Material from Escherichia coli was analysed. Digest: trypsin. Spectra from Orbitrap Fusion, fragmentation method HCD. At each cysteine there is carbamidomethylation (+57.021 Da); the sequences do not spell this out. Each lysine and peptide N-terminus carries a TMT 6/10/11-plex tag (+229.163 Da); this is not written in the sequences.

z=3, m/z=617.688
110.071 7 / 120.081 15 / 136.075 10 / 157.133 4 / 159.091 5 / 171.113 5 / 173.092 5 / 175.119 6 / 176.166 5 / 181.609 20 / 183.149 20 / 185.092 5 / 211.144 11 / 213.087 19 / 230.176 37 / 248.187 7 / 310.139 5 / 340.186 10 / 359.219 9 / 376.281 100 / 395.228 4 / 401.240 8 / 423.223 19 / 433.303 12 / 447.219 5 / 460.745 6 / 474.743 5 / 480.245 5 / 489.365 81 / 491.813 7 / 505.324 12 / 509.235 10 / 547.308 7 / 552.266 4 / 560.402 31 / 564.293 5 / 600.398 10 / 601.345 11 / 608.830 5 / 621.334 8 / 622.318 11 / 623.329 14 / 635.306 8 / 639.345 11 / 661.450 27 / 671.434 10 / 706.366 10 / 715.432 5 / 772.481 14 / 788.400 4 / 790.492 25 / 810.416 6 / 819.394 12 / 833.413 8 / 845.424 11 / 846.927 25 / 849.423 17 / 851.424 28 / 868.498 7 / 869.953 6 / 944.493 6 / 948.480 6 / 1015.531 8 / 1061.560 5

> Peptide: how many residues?
Residues: 13.

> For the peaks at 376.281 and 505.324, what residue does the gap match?
gap=129.043; residue=glutamate (E); residue mass=129.043

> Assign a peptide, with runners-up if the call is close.
SNLEDGVAFAIEK (prob. 98%)

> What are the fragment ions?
{"376.281": "y1 +K", "505.324": "y2 +E", "788.400": "b5", "845.424": "b6 +G", "944.493": "b7 +V", "1015.531": "b8 +A", "600.398": "y3-H2O", "671.434": "y4-H2O", "120.081": "imm F"}

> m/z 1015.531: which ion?
m/z 1015.531 is due to b8, that is, the first 8 residues (SNLEDGVA), charge 1+.